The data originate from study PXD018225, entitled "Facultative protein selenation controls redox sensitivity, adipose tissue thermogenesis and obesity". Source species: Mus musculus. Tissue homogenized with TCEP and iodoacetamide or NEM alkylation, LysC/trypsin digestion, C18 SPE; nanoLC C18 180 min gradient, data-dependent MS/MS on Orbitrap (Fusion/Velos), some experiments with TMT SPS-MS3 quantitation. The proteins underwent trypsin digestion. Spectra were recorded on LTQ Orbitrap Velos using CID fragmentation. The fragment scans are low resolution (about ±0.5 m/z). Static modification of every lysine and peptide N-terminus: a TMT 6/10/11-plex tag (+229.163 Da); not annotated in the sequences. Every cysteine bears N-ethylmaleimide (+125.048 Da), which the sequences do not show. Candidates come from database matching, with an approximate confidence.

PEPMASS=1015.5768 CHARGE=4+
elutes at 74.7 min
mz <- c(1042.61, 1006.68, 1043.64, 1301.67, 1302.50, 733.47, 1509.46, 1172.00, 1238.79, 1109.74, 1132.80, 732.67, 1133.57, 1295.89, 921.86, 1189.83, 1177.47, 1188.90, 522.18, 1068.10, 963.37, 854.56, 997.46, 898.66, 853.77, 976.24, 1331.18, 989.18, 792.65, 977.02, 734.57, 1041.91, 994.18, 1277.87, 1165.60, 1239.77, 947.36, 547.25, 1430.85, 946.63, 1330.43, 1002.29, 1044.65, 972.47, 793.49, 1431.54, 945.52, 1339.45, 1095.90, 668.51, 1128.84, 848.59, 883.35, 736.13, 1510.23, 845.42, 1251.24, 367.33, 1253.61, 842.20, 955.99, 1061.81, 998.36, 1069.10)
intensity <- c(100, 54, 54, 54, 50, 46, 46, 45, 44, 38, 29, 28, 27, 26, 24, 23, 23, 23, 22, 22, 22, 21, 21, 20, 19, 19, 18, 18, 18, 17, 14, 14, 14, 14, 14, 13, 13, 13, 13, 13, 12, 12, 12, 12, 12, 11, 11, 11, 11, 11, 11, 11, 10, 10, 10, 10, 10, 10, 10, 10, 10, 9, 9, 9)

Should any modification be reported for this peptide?
Modifications to report: none.

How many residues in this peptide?
Residues: 26.

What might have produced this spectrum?
AMDEMNGKEIEGEEIEIVLAKPPDKK
Probability: 0.99

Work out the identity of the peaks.
y2 (733.47) | y2^2 (367.33) | y3 (848.59) | y4 (945.52) | y5 (1042.61) | y7^2 (736.13) | y8^2 (792.65) | y9^2 (842.20) | y10^2 (898.66) | y11^2 (963.37) | y15^2 (1177.47) | y22^3 (1128.84) | y23^3 (1172.00) | b3 (547.25) | b8^2 (668.51) | b13^2 (947.36) | b15^2 (1068.10) | b16^2 (1132.80) | b17^2 (1188.90) | b18^2 (1238.79) | b20^2 (1331.18) | b21^2 (1509.46) | b21^3 (1006.68) | b24^3 (1109.74) | y2 13C (734.57) | y5 13C (1043.64)

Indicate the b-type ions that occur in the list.
b3, b8, b13, b15, b16, b17, b18, b20, b21 and b24.